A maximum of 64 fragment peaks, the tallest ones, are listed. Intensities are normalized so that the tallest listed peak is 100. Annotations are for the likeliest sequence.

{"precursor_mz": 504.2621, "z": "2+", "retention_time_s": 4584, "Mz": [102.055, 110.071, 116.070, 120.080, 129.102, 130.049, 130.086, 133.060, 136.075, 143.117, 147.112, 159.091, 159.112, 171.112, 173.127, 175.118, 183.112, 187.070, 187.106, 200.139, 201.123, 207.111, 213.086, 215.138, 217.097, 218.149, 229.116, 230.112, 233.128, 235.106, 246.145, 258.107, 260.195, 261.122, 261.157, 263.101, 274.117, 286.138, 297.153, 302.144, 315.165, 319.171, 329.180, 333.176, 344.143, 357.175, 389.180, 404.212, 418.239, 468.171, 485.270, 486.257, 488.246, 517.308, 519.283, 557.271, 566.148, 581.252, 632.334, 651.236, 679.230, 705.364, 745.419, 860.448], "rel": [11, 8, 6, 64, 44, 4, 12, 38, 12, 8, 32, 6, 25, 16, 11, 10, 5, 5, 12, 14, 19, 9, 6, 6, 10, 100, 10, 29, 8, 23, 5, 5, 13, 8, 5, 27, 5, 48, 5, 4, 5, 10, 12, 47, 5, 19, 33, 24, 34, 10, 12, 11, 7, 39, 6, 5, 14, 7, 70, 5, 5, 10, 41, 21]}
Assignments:
- 120.080: F immonium
- 175.118: y1
- 235.106: a2
- 263.101: b2
- 302.144: y3-NH3
- 319.171: y3
- 344.143: internal DID
- 418.239: y4
- 517.308: y5
- 632.334: y6
- 745.419: y7
- 860.448: y8
Interpretation: FDIDVVSGR - 0.99
Elemental formula: C44H70N12O15
Theoretical neutral mass: 1006.5084 Da
Mass error: +1.3 ppm
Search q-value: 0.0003
From protein: HPr family phosphocarrier protein (GXM18_13470, A0ABX6JH46)
Species: Blautia producta
Observed mass: 1006.510 Da
Stretches of unproven order: S7-G8

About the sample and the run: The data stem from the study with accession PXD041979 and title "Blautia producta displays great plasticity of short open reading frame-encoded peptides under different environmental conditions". Derived from Blautia producta ATCC 27340 = DSM 2950. Experimental condition: strain: DSM 2950; genome: CP039126; material: cells; time: exponential phase; medium: YCFA; extract: low-molecular-weight fraction, basic depletion (ACN/TEAB). Peptides were generated by digestion with trypsin. The fragmentation method was HCD.